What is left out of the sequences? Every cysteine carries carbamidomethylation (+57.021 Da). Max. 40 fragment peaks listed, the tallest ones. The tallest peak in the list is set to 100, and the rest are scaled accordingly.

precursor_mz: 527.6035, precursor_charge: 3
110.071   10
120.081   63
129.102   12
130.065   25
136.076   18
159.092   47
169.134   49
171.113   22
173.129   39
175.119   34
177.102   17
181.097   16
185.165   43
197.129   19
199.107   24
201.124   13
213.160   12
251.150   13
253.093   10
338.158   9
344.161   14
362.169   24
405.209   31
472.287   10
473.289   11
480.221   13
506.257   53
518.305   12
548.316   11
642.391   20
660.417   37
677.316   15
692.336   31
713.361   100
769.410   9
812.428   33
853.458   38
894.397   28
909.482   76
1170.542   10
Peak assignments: 175.119 is y1, 405.209 is y3, 506.257 is y4, 692.336 is y5, 894.397 is y7, 1170.542 is y9, 213.160 is b2, 338.158 is y5-NH3++, 185.165 is a2, 344.161 is int. PTY-H2O, 362.169 is int. PTY, 677.316 is int. PTYLSD, 136.076 is Imm-Y, 159.092 is Imm-W
Proposed sequence: VLPTYLSDWTTER (confidence 99%)
PTMs: none | Molecular formula: C72H109N17O23 | Calculated monoisotopic mass: 1579.7882 Da | Species: Nematostella vectensis | Order not shown by the fragments: V1-L2, P3-T4, Y5-L6, S7-D8, T11-E12

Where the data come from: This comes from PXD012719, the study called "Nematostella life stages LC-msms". Organism of origin: Nematostella vectensis. Digestion of the proteins employed trypsin. Source instrument: Q Exactive. Fragments with a clear isotope pattern were recalculated as singly charged ions.